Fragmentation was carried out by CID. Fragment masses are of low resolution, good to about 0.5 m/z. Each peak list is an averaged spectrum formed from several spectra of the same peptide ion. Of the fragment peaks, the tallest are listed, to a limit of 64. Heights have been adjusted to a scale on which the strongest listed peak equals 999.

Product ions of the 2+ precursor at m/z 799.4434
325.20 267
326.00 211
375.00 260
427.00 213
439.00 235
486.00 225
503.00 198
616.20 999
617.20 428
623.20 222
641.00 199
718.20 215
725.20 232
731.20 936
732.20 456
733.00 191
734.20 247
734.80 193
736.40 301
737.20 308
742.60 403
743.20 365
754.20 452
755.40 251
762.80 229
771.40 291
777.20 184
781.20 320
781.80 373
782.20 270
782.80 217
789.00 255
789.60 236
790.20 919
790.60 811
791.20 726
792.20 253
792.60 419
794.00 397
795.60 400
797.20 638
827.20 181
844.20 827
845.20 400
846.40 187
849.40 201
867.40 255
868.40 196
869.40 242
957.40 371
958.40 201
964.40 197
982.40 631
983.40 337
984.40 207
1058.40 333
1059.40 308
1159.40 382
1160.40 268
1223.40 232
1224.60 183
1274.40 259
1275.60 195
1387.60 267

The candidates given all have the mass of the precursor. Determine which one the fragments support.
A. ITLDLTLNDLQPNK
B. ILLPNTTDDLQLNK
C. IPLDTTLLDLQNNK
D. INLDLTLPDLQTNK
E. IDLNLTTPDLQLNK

C = IPLDTTLLDLQNNK. The number of matched b and y ions is 2 for A, 5 for B, 17 for C, 2 for D and 6 for E.

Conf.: 0.99
Fragment matches: y3 = 375.00, y4 = 503.00, y5 = 616.20, y6 = 731.20, y7 = 844.20, y8 = 957.40, y9 = 1058.40, y10 = 1159.40, y11 = 1274.40, y12 = 1387.60, y13^2+ = 743.20, b4 = 439.00, b7 = 754.20, b8 = 867.40, b9 = 982.40, b11 = 1223.40, y4-NH3 = 486.00, b6-H2O = 623.20, b8-H2O = 849.40, b9-H2O = 964.40, precursor-H2O^2+ = 790.20, y5 M+1 = 617.20, y6 M+1 = 732.20, y7 M+1 = 845.20, y8 M+1 = 958.40, b9 M+1 = 983.40, y10 M+1 = 1160.40, b11 M+1 = 1224.60, y11 M+1 = 1275.60